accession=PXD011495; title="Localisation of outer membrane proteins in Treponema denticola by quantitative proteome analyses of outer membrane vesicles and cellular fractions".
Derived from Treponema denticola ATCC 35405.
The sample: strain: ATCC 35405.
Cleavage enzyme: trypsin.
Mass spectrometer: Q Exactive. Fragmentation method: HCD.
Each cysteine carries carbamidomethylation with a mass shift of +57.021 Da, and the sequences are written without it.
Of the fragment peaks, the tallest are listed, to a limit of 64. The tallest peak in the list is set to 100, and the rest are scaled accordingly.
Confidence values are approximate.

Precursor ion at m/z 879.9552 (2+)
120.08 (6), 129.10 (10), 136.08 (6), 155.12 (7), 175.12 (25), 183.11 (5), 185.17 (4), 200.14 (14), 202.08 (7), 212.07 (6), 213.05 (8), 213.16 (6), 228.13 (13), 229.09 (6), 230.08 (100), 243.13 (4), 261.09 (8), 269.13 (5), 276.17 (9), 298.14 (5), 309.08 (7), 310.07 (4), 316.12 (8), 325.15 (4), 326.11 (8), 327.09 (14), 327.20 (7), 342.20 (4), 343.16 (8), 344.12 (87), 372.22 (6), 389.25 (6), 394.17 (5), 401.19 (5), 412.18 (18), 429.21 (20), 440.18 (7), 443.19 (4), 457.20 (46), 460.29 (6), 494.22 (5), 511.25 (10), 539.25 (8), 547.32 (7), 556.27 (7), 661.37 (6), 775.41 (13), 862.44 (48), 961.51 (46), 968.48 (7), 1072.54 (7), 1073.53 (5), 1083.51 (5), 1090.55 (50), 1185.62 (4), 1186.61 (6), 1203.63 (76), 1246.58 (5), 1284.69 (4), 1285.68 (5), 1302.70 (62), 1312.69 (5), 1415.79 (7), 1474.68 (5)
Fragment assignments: 175.12 [y1] | 276.17 [y2] | 389.25 [y3] | 460.29 [y4] | 547.32 [y5] | 661.37 [y6] | 775.41 [y7] | 862.44 [y8] | 961.51 [y9] | 1090.55 [y10] | 1203.63 [y11] | 1302.70 [y12] | 1415.79 [y13] | 230.08 [b2] | 344.12 [b3] | 457.20 [b4] | 556.27 [b5] | 372.22 [y3-NH3] | 1072.54 [y10-H2O] | 1073.53 [y10-NH3] | 1185.62 [y11-H2O] | 1186.61 [y11-NH3] | 1284.69 [y12-H2O] | 1285.68 [y12-NH3] | 212.07 [b2-H2O] | 213.05 [b2-NH3] | 326.11 [b3-H2O] | 327.09 [b3-NH3] | 440.18 [b4-NH3] | 539.25 [b5-NH3] | 202.08 [a2] | 316.12 [a3] | 429.21 [a4] | 185.17 [internal IV-CO] | 200.14 [internal NI-CO] | 213.16 [internal IV] | 228.13 [internal NI] | 229.09 [internal NN] | 243.13 [internal LE] | 327.20 [internal NIV] | 342.20 [internal VLE] | 343.16 [internal DNI]
Assignment: NDNIVLEVSNNSALTR - 0.99
Modifications: none; Formula: C72H123N23O28; Calculated mass: 1757.8908 Da; Mass error: +2.9 ppm; Bonds covered: 14 of 15; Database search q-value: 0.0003; From protein: HD domain protein (TDE_2279, Q73KD9); Protein positions: 133-148; Neutral mass: 1757.896 Da